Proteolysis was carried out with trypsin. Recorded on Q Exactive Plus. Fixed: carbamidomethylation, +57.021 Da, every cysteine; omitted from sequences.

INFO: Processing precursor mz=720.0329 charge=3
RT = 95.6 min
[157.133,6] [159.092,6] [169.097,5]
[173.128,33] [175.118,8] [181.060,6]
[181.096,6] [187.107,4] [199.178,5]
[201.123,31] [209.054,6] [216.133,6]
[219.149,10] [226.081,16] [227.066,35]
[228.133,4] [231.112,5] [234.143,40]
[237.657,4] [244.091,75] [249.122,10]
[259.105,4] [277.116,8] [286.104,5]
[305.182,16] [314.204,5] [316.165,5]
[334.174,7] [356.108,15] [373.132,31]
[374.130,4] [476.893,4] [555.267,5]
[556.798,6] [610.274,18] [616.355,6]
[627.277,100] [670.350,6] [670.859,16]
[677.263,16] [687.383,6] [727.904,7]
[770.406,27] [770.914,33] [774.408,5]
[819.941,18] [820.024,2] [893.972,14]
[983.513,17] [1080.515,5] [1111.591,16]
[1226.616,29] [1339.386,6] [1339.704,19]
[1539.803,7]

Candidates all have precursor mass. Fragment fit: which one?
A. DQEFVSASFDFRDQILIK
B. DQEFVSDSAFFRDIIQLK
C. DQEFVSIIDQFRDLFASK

Choice C (DQEFVSIIDQFRDLFASK). The number of matched b and y ions is 5 for A, 5 for B and 12 for C.

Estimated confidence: 99%
Peak labels: int(VS-H2O) (169.097), int(SI-CO) (173.128), int(VS) (187.107), int(SI) (201.123), y2-H2O (216.133), b2-H2O (226.081), b2-NH3 (227.066), y2 (234.143), b2 (244.091), int(EF-CO) (249.122), int(EF-H2O) (259.105), int(EF) (277.116), y3 (305.182), int(SII) (314.204), int(FVS-H2O) (316.165), int(FVS) (334.174), b3-NH3 (356.108), b3 (373.132), y11++ (670.350), y13++ (770.406), y13++ 13C (770.914), y14++ (819.941), y8 (983.513), y9 (1111.591), y10 (1226.616), y11 (1339.704), y13 (1539.803)